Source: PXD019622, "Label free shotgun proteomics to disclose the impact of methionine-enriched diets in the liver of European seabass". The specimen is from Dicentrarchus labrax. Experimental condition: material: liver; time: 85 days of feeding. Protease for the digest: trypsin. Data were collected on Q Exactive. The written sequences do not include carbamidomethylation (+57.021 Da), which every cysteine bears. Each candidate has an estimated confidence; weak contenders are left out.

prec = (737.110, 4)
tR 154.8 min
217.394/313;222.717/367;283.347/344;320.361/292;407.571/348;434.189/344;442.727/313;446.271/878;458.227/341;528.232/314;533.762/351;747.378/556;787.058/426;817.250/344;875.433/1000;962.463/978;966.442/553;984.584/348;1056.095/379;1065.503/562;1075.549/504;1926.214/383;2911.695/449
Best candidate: GHSHFVSDVVISSDGQFALSGAWDGTLR
How sure: fairly high
Mods: none | Formula: C130H193N37O42 | Theoretical neutral mass: 2944.4104 Da | Explained intensity: 50% | Cleavages seen: 8 of 27 | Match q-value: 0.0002 | Neutral mass: 2944.411 Da | Order not fixed by the main ion series: G1-D8, I11-A18, G21-A22, W23-D24, G25-R28
Assignments: 875.433 [y8], 962.463 [y9], 446.271 [y4], 1065.503 [b10], 747.378 [y6], 966.442 [b9], 1075.549 [y10], 434.189 [b8(2+)]